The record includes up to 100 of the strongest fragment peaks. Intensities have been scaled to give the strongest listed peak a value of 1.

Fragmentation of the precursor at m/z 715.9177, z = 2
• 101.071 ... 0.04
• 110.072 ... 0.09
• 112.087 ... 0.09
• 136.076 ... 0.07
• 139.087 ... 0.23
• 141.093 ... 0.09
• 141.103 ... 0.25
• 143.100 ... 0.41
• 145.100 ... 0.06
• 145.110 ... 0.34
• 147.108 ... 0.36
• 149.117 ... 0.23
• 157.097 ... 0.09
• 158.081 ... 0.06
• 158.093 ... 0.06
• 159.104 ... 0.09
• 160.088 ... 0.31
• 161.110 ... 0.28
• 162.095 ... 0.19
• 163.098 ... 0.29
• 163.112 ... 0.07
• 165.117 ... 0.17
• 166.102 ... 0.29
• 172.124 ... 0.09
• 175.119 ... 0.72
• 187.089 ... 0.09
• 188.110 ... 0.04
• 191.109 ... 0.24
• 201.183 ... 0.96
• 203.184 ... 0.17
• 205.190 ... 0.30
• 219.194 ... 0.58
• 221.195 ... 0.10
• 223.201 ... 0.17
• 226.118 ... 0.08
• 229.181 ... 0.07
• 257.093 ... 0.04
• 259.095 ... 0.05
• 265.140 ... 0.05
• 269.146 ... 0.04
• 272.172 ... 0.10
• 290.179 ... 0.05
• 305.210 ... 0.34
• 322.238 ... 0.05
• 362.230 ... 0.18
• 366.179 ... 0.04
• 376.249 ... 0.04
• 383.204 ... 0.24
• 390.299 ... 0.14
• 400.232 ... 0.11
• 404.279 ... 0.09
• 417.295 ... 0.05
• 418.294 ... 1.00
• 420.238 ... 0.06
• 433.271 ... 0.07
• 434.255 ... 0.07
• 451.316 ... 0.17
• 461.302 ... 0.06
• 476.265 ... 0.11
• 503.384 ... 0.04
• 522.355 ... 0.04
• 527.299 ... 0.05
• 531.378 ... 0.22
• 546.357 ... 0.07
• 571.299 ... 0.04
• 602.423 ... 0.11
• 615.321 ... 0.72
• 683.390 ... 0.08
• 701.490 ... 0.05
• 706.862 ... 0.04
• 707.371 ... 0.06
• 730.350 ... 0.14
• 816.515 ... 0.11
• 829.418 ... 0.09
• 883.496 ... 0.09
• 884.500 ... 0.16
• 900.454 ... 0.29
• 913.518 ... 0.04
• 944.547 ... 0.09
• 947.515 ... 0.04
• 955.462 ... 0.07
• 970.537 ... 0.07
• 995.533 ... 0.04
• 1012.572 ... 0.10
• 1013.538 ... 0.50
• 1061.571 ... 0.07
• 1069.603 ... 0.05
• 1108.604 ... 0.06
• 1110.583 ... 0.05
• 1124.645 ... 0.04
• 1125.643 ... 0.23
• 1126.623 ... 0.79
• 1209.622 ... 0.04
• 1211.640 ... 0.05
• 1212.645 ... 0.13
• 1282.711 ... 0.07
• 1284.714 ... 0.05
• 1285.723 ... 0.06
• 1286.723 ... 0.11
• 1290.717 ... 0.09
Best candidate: [+304.2054]-LIAVDGGTPQR (99%)
Explained intensity: 31% | Backbone bonds with an ion: 7 of 10 | Observed mass: 1429.821 Da | Residues whose order the peaks leave open: G6-T8, P9-Q10
Peak annotations: y1+ 175.119, y3+ 400.232, y6+ 615.321, y7+ 730.350, y8+ 829.418, y9+ 900.454, y10+ 1013.538, b1+ 418.294, b2+ 531.378, b3+ 602.423, b4+ 701.490, b5+ 816.515, y1-NH3+ 158.093, y3-NH3+ 383.204, y10-H2O+ 995.533, a1+ 390.299, a2+ 503.384, immonium Q 101.071, immonium R-NH3 112.087, intact tag 305.210

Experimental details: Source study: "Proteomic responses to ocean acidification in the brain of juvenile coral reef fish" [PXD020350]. Species of origin: Acanthochromis polyacanthus. Sample conditions: material: whole brain; time: juvenile, 5 weeks old; extract: protein, tryptic peptides, SCX fractionated; mixed channels: control and elevated CO2 (short-term, long-term, inter-generational) for sensitive and tolerant parental phenotypes. enzyme=trypsin. Acquired on Q Exactive HF.